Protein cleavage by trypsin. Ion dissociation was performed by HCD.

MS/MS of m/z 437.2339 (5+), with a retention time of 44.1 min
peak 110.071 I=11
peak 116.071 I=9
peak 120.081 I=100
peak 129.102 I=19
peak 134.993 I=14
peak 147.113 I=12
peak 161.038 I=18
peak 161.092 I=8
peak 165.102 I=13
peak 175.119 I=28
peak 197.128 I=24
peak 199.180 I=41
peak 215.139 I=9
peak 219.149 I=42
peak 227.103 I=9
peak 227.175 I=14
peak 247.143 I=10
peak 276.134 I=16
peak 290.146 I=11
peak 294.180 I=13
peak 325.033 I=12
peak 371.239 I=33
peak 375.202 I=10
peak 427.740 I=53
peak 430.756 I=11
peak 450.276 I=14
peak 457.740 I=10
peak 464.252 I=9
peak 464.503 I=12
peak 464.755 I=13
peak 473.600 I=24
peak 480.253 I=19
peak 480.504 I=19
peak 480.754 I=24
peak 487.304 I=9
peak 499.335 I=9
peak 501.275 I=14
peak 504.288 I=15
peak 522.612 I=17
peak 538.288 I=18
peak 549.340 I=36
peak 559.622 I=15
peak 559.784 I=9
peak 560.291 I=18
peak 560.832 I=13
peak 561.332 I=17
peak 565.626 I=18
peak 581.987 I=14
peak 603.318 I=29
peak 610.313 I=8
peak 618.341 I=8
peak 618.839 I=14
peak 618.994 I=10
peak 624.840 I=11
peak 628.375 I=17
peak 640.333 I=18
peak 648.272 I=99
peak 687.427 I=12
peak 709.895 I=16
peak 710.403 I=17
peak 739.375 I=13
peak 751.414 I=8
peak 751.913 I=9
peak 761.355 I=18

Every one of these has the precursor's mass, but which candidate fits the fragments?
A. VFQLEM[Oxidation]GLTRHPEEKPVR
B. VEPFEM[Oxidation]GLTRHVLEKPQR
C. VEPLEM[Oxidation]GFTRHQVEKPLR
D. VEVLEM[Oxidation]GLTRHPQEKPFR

A fits best. Totals of matched b and y ions: 13 for A, 1 for B, 2 for C and 3 for D.

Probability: 0.99
Peak assignments:
imm(F): 120.081
y7^2+: 427.740
a2: 219.149
y3: 371.239
y15^3+: 603.318
y1: 175.119
y12^3+: 473.600
y14^3+: 565.626
y13^3+: 522.612
y5: 628.375
y12^2+ M+1: 710.403
y12^2+: 709.895
imm(H): 110.071
y10^2+: 624.840
b2: 247.143
b3: 375.202
y4: 499.335